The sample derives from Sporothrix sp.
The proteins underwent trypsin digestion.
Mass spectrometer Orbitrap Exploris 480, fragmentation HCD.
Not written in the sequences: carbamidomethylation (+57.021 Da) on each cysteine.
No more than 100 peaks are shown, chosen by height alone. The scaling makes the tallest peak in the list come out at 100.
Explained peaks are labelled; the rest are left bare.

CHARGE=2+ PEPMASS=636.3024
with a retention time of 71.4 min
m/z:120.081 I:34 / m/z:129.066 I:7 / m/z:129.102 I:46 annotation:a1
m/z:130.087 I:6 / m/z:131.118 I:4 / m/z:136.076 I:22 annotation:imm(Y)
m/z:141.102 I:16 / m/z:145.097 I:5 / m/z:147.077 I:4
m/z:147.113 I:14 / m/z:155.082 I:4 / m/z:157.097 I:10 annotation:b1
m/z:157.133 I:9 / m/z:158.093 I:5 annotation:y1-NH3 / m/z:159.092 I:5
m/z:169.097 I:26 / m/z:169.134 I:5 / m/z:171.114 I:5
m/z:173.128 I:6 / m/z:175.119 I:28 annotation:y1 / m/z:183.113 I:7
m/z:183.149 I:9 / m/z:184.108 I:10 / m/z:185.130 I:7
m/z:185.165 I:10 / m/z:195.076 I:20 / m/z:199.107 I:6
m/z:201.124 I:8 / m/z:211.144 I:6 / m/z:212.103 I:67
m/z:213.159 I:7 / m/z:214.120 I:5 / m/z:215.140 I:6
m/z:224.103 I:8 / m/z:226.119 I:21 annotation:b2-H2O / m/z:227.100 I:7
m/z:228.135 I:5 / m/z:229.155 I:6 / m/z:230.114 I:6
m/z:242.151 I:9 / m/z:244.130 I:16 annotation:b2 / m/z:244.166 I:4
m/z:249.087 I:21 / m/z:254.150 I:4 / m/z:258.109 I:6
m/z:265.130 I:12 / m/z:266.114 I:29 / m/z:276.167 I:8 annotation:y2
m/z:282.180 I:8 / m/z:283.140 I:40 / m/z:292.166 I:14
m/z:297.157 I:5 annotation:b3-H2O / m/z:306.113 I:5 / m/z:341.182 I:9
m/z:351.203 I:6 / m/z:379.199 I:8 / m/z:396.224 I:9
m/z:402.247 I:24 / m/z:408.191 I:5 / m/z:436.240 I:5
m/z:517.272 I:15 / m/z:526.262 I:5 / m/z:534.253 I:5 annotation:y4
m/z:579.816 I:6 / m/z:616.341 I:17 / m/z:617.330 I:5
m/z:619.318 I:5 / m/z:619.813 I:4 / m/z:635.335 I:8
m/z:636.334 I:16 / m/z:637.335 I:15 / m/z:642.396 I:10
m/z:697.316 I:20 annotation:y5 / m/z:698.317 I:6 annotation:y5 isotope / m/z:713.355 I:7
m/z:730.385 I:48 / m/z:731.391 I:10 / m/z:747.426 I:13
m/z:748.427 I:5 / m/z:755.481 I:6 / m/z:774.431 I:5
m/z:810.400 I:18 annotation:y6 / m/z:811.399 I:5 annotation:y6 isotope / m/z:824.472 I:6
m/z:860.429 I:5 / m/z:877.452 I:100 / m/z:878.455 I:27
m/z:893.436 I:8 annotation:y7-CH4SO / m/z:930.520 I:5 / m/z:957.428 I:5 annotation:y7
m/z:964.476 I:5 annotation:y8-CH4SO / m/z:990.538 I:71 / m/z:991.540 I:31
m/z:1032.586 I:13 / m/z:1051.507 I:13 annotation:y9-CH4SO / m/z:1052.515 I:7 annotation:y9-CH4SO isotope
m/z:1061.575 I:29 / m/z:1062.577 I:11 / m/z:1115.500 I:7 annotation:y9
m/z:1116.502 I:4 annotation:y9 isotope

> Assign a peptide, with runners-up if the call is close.
  [Carbamyl]-ISAM[Oxidation]IYEETR, very likely, 85%
  something else, long shot, 15%